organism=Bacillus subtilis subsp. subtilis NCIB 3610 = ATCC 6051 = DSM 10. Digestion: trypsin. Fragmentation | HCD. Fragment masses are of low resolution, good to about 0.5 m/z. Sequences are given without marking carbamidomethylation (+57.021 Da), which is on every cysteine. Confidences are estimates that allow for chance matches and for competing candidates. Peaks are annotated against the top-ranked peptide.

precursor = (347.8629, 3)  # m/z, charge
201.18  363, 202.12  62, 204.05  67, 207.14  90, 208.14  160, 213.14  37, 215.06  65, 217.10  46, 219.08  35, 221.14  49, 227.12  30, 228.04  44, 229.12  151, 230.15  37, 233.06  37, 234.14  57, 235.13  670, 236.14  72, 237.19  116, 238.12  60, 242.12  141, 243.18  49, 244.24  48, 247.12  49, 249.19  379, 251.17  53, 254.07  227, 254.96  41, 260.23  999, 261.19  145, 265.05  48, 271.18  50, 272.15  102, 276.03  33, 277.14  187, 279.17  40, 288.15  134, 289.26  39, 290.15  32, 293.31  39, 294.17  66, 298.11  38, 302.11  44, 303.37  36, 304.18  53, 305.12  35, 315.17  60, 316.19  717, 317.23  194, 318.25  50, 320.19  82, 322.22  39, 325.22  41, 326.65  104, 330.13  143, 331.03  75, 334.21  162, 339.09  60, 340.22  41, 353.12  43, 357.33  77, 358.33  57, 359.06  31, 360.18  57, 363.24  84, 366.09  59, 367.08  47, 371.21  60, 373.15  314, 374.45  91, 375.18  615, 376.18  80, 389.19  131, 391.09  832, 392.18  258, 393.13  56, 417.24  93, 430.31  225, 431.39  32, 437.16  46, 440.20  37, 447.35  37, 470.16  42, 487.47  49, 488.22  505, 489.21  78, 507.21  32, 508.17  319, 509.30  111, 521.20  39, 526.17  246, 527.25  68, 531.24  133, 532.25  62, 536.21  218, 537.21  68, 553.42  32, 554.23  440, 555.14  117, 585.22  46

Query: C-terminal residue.
Lysine, K.

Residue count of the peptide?
The peptide has 9 residues.

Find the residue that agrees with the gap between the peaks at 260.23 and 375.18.
For a gap of 114.95, the match is aspartate (D), with residue mass 115.03.

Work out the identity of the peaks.
260.23 y2 +LK | 375.18 y3 +D | 488.22 y4 +I | 235.13 b2 +HP | 391.09 b4 +VG | 554.23 b5 +Y | 242.12 y2-H2O | 316.19 b3-H2O | 207.14 a2 | 334.21 b3 or b6 2+ | 376.18 y3 M+1 | 392.18 b4 M+1 | 489.21 y4 M+1 | 555.14 b5 M+1

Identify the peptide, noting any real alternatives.
HPVGYIDLK (prob. 99%)

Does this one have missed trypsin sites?
No, none.

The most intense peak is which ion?
m/z 260.23, ion y2, the last 2 residues (LK), charge 1+.

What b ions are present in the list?
b2, b4 and b5.